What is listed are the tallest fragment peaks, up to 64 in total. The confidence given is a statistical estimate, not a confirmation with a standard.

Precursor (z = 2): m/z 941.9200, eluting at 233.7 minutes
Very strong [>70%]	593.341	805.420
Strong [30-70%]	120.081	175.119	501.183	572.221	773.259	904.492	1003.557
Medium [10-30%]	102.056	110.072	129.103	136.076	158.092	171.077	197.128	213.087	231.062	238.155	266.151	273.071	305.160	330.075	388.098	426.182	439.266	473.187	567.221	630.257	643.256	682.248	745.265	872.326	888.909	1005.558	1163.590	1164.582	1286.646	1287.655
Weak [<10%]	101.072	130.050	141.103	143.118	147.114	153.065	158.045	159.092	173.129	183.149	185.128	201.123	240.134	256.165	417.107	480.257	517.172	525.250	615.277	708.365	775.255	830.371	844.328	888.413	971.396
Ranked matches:
- [Acetyl]-C[Carbamidomethyl]GESMLC[Carbamidomethyl]VVPDISAFR 0.90
PTMs: acetylation on the N-terminus, carbamidomethylation on C1 and carbamidomethylation on C7
Calculated mass: 1881.8423 Da
Precursor error: -9.0 ppm
Matched intensity: 37%
Backbone bonds with an ion: 8 of 15
Organism: Homo sapiens
Residues whose order the peaks leave open: C1-L6, S13-F15
Peak annotations: y1 +R at 175.119 | y4 +SAF at 480.257 | y5 +I at 593.341 | y6 +D at 708.365 | y7 +P at 805.420 | y8 +V at 904.492 | y9 +V at 1003.557 | y10 +C[Carbamidomethyl] at 1163.590 | y1-NH3 at 158.092 | y2-NH3 at 305.160 | imm(E) at 102.056 | imm(F) at 120.081

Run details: The sample was obtained from Homo sapiens. The sample: material: peripheral blood mononuclear cells; treatment: inflammatory stimulation; extract: nuclear proteins; method: Q Exactive LC-MS/MS. The proteins were cleaved with trypsin. Fragmentation used: HCD.